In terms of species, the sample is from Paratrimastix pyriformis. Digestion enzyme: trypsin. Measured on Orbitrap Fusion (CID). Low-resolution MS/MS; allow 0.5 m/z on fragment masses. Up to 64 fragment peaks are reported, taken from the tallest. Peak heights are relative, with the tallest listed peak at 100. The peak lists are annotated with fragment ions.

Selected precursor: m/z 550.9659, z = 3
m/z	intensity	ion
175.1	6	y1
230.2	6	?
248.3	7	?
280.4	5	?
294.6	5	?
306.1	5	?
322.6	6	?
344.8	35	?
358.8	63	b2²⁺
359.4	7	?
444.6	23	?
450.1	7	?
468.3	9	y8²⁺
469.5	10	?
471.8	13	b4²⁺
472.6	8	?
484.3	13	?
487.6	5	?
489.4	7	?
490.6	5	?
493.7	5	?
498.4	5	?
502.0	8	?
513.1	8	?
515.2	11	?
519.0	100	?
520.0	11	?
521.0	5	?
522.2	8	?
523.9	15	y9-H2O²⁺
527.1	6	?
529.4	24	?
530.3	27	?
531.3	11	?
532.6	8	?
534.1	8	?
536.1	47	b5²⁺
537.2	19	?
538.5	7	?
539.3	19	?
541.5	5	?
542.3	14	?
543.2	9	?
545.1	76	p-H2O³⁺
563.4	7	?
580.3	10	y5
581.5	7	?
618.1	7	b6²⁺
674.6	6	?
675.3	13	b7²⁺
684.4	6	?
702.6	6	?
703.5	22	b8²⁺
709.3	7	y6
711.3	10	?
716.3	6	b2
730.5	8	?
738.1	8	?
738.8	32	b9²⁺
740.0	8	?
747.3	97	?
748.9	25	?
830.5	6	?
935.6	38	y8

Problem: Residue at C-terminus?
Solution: R (arginine).

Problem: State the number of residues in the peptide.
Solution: A total of 10 residues.

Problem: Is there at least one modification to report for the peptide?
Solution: Reportable modification: yes; a TMT 6/10/11-plex tag on the N-terminus and a TMT 6/10/11-plex tag on K1.

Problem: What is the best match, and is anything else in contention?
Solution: [TMT6plex]-K[TMT6plex]EPEEYNGAR
Posterior probability: 99%

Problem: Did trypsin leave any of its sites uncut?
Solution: Yes, 1; the enzyme did not cut after K1.

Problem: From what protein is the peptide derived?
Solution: protein disulfide-isomerase (PAPYR_5846, A0ABQ8UI21), residues 225 to 234.